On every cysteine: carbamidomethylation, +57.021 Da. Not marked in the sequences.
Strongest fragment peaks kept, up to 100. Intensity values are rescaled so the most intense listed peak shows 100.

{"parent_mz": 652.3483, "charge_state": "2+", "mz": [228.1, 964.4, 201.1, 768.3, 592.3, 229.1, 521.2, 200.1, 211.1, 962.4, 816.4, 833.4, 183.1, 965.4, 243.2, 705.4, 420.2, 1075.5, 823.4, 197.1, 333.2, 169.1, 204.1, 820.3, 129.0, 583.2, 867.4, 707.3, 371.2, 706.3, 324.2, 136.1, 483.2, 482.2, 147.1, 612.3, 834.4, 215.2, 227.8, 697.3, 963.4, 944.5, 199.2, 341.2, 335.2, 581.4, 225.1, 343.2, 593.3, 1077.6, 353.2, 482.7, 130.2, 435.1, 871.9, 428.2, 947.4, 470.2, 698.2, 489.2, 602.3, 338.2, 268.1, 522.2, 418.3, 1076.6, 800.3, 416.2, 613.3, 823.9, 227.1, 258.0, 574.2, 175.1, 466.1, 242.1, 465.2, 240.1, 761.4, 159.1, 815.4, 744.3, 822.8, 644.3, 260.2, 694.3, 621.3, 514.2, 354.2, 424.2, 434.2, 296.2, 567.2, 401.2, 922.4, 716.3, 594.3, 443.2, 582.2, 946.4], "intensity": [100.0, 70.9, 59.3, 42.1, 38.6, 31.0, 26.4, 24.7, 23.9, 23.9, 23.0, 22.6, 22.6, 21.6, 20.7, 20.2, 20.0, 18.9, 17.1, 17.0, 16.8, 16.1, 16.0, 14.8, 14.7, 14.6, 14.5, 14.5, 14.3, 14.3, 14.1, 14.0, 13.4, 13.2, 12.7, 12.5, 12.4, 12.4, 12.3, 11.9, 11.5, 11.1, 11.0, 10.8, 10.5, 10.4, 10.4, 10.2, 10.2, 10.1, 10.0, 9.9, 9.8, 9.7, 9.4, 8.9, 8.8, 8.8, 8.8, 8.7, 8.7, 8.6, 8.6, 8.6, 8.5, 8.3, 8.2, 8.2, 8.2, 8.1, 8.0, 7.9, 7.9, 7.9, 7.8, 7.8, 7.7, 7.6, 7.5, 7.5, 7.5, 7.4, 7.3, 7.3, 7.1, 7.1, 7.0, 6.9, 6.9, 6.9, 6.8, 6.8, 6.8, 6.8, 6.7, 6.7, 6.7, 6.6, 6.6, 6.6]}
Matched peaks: {"129.0": "y1-H2O", "147.1": "y1", "159.1": "W immonium", "201.1": "a2", "211.1": "b2-H2O", "324.2": "b3-H2O", "333.2": "y2", "353.2": "y6++", "420.2": "y3", "443.2": "a4", "521.2": "y4", "522.2": "y4 13C", "574.2": "y5-H2O", "581.4": "b5-H2O", "592.3": "y5", "593.3": "y5 13C", "694.3": "b6-H2O", "705.4": "y6", "815.4": "y7-H2O", "816.4": "y7-NH3", "833.4": "y7", "834.4": "y7 13C", "867.4": "b8-NH3", "944.5": "y8-H2O", "962.4": "y8", "963.4": "y8 13C", "1075.5": "y9", "1076.6": "y9 13C"}
Top candidate: EVLEQIATSWK
How sure: very high, 99%
Other candidates: n/a
Elemental formula: C59H94N14O19
Calculated mass: 1302.6820 Da
Backbone bonds with an ion: 9 of 10
Protein match: Putative signal transduction protein with Nacht domain (Tery_2632, Q111J7)
Residues: 1385-1395
Protein's organism: Trichodesmium erythraeum
Order taken from the database: E1-V2

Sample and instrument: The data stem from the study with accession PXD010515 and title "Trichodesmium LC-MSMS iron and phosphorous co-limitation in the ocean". This one is from Trichodesmium erythraeum IMS101. Recorded for this sample: strain: IMS101. Proteolysis: trypsin. MS instrument: Orbitrap Fusion. Fragment m/z values are accurate only to about 0.5.